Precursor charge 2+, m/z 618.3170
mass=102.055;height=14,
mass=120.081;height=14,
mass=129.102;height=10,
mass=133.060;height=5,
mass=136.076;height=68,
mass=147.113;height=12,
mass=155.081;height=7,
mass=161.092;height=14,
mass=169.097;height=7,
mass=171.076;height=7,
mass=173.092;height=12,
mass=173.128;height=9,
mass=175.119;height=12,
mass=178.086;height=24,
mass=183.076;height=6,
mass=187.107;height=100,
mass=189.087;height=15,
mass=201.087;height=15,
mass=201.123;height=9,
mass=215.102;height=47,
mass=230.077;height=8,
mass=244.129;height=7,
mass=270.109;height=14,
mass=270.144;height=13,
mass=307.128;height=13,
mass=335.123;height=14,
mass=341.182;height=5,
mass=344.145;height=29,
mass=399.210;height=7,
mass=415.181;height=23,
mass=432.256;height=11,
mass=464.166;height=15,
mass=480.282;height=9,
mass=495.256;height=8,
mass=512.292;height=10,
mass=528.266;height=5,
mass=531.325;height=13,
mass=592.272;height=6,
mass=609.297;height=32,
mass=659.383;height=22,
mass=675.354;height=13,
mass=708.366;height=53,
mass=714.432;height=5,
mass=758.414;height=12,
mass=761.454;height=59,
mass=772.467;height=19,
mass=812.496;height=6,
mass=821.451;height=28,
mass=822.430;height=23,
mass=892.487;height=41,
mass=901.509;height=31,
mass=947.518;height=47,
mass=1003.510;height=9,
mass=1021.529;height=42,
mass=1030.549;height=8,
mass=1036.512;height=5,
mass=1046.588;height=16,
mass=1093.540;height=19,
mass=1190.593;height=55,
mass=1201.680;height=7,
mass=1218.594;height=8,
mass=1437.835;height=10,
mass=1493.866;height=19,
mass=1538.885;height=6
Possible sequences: {"DVEALVNNYAK": "near certain"}
Modified residues: none
Monoisotopic mass: 1234.6194 Da
Error: +0.1 ppm
Bonds covered: 7 of 10
Protein match: Signal peptidase complex subunit 2 (LOC104239778, A0A1U7XPJ2)
Residues: 175-185
Precursor neutral mass: 1234.619 Da
Peak labels:
| m/z | ion |
|---|---|
| 147.113 | y1 |
| 495.256 | y4 |
| 609.297 | y5 |
| 708.366 | y6 |
| 821.451 | y7 |
| 892.487 | y8 |
| 1021.529 | y9 |
| 215.102 | b2 |
| 344.145 | b3 |
| 415.181 | b4 |
| 528.266 | b5 |
| 129.102 | y1-H2O |
| 201.123 | y2-NH3 |
| 592.272 | y5-NH3 |
| 1003.510 | y9-H2O |
| 187.107 | a2 |
| 173.092 | int(EA-CO) |
| 183.076 | int(EA-H2O) |
| 201.087 | int(EA) |
| 102.055 | imm(E) |
| 136.076 | imm(Y) |

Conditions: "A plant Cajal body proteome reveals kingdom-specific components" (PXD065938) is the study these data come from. This sample is of Nicotiana benthamiana origin. Proteolytic enzyme: trypsin. The peak lists were processed by MaxQuant, which moves fragments of known charge to their 1+ m/z.